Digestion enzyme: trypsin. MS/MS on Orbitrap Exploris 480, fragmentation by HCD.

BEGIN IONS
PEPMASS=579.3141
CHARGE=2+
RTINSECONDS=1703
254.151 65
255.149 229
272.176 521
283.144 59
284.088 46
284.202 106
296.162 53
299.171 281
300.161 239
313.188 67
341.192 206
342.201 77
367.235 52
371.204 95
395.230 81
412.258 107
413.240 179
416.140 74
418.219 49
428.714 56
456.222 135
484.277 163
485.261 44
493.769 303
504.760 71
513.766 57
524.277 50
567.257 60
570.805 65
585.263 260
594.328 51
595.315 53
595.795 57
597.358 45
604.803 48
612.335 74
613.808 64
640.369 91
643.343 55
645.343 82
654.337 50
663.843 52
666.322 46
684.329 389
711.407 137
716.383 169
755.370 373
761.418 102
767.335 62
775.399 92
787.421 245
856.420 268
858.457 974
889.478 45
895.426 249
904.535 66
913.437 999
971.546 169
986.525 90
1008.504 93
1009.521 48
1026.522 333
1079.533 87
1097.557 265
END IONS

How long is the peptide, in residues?
10 residues.

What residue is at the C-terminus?
Arginine, R.

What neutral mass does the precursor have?
The neutral mass is 1156.614 Da, from (m/z − 1.00728) × 2.

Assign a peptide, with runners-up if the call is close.
1. WLAAANLGWR (0.99)

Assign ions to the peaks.
272.18,a2
371.20,b3
418.22,y3
570.81,precursor-NH3 2+
645.34,y5
716.38,y6
787.42,y7
858.46,y8
971.55,y9
Apparently also in the isolation window: VQALVEALGTAVEDGHK (3+), giving b3 299.17, y3 341.19, b4 412.26, y4 456.22, y5 585.26, b6 640.37, y6 684.33, b7 711.41, y7 755.37, y8 856.42, y9 913.44, y10 1026.52, y11 1097.56